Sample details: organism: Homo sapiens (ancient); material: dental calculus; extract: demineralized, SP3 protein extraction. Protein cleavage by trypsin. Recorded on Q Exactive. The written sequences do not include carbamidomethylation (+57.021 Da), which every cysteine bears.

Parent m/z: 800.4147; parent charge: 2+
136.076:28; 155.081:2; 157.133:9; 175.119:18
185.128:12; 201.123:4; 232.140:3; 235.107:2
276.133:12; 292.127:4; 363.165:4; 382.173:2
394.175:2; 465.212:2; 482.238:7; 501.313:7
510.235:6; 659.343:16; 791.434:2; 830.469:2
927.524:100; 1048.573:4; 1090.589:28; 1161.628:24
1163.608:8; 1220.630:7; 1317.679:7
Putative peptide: GAFYAYPSIEGLVGR
Confidence in the match: 99%
Runners-up: none
PTMs: none
Calculated monoisotopic mass: 1598.8093 Da
Precursor mass error: +3.5 ppm
Explained intensity: 76%
Observed mass: 1598.815 Da
Marked peaks:
136.076:28 (Y immonium); 155.081:2 (unknown); 157.133:9 (unknown); 175.119:18 (y(1))
185.128:12 (unknown); 201.123:4 (internal SI); 232.140:3 (y(2)); 235.107:2 (internal YA)
276.133:12 (b(3)); 292.127:4 (unknown); 363.165:4 (unknown); 382.173:2 (internal AFY)
394.175:2 (unknown); 465.212:2 (unknown); 482.238:7 (a(5)); 501.313:7 (y(5))
510.235:6 (b(5)); 659.343:16 (unknown); 791.434:2 (unknown); 830.469:2 (y(8))
927.524:100 (y(9)); 1048.573:4 (unknown); 1090.589:28 (y(10)); 1161.628:24 (y(11))
1163.608:8 (unknown); 1220.630:7 (unknown); 1317.679:7 (unknown)